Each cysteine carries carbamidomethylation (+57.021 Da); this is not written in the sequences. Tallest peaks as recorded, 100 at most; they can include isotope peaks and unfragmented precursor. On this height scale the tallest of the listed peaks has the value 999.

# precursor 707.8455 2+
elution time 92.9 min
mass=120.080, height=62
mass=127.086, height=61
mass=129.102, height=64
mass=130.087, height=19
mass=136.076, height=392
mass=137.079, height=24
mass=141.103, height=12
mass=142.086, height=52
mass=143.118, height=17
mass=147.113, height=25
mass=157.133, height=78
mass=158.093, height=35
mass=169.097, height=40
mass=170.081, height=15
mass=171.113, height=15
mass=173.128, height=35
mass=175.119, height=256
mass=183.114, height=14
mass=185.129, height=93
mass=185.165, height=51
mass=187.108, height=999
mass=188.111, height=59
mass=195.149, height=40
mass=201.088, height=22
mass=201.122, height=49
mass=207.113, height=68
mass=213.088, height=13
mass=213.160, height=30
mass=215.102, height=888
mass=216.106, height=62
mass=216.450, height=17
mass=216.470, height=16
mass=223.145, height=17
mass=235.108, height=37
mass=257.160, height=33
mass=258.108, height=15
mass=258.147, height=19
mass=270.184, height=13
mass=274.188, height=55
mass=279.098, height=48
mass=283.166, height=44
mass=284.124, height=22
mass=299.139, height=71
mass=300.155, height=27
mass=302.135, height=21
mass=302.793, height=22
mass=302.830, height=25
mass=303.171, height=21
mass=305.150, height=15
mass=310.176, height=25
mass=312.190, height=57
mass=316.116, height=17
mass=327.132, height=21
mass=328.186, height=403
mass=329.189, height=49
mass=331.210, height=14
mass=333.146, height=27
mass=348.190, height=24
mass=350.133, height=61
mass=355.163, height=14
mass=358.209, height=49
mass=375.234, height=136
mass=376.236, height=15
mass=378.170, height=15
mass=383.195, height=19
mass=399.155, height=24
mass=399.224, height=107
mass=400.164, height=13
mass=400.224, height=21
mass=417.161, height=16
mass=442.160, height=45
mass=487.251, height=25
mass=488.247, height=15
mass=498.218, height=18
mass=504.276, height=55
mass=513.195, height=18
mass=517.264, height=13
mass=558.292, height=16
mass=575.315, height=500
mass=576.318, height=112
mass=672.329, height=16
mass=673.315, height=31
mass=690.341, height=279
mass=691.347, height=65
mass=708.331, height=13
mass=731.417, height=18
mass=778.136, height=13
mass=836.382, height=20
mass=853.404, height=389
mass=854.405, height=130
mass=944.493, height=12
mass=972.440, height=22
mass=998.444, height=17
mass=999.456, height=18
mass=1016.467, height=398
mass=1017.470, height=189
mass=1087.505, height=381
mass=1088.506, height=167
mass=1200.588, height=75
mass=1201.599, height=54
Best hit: DVLAYYDAETVR
Match probability: 99%
Other contenders: nothing close
Chemical formula: C63H95N15O22 | Monoisotopic mass: 1413.6776 Da | Precursor error: -0.8 ppm | Share of listed intensity explained: 88% | Backbone bonds with an ion: 10 of 11 | Taxon: Proteus mirabilis | Neutral mass: 1413.676 Da
What each peak is: 136.076 [imm Y] | 137.079 [imm Y isotope] | 157.133 [int LA-CO] | 158.093 [y1-NH3] | 173.128 [int TV-CO] | 175.119 [y1] | 183.114 [int TV-H2O] | 185.129 [int LA] | 185.165 [int VL-CO] | 187.108 [a2] | 188.111 [a2 isotope] | 201.088 [int AE] | 201.122 [int TV] | 207.113 [int AY-CO] | 213.160 [int VL] | 215.102 [b2] | 216.106 [b2 isotope] | 235.108 [int AY] | 257.160 [y2-NH3] | 274.188 [y2] | 279.098 [int YD] | 284.124 [int AET-H2O] | 299.139 [int YY-CO] | 302.135 [int AET] | 310.176 [b3-H2O] | 316.116 [int DAE] | 327.132 [int YY] | 328.186 [b3] | 329.189 [b3 isotope] | 348.190 [int LAY] | 350.133 [int YDA] | 358.209 [y3-NH3] | 375.234 [y3] | 376.236 [y3 isotope] | 399.224 [b4] | 400.224 [b4 isotope] | 417.161 [int DAET] | 442.160 [int YYD] | 487.251 [y4-NH3] | 504.276 [y4] | 513.195 [int AYYD] | 558.292 [y5-NH3] | 575.315 [y5] | 576.318 [y5 isotope] | 672.329 [y6-H2O] | 673.315 [y6-NH3] | 690.341 [y6] | 691.347 [y6 isotope] | 836.382 [y7-NH3] | 853.404 [y7] | 854.405 [y7 isotope] | 1016.467 [y8] | 1017.470 [y8 isotope] | 1087.505 [y9] | 1088.506 [y9 isotope] | 1200.588 [y10] | 1201.599 [y10 isotope]

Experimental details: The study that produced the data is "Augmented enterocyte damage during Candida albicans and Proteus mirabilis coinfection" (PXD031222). The study covers Candida albicans and Proteus mirabilis HI4320. The protease used was trypsin. MS used: Q Exactive HF.